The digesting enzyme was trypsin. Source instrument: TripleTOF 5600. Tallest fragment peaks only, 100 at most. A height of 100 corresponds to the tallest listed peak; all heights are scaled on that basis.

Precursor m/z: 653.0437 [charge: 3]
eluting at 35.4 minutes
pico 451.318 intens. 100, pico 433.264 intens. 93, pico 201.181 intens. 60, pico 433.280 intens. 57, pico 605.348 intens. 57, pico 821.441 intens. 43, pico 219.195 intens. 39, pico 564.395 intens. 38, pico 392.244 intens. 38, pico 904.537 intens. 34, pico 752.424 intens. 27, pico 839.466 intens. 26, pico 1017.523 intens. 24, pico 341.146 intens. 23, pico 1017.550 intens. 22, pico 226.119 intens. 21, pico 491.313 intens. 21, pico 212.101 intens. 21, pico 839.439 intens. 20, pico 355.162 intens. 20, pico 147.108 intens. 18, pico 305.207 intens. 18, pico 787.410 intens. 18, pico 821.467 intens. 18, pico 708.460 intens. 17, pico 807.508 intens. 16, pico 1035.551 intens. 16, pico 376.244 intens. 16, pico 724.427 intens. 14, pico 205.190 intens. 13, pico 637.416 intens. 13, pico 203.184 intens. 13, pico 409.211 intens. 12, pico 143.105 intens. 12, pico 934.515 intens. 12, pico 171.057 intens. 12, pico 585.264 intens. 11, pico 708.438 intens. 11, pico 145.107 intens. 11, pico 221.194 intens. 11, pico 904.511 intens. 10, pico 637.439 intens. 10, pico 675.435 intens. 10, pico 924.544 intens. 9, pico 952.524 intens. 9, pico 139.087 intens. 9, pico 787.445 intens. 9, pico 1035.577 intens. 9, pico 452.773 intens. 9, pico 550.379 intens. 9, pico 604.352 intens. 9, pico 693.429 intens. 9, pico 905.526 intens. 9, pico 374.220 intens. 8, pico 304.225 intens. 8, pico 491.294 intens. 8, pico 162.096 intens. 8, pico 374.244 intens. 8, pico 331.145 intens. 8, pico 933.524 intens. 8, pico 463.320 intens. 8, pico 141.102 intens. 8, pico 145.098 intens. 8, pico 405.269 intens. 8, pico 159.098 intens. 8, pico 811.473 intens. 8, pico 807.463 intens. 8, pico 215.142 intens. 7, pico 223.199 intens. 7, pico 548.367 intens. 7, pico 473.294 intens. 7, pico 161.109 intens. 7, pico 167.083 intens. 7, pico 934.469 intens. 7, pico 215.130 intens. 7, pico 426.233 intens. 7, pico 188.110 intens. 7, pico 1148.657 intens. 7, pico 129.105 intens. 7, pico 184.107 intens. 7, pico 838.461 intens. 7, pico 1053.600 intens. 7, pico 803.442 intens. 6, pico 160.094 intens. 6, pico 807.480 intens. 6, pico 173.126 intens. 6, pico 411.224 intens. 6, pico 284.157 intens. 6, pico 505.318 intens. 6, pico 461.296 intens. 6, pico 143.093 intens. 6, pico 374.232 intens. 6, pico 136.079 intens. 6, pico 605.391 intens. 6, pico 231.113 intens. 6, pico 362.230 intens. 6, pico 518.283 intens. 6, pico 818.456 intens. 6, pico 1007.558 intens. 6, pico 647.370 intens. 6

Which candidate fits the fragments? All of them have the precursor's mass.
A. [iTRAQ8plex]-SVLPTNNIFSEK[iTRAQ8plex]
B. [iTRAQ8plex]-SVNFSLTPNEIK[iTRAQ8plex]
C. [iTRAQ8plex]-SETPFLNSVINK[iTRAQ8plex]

Final answer: B, [iTRAQ8plex]-SVNFSLTPNEIK[iTRAQ8plex].

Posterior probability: 0.99
Peak labels:
- 341.146: PNE internal
- 392.244: b1
- 426.233: LTPN internal
- 451.318: y1
- 452.773: y5^2+
- 463.320: a2
- 473.294: b2-H2O
- 491.313: b2
- 564.395: y2
- 605.348: b3
- 647.370: precursor-NH3^3+
- 675.435: y3-H2O
- 724.427: a4
- 752.424: b4
- 807.480: y4
- 821.441: b5-H2O
- 839.466: b5
- 904.537: y5
- 924.544: a6
- 934.515: b6-H2O
- 952.524: b6
- 1035.577: b7-H2O
- 1053.600: b7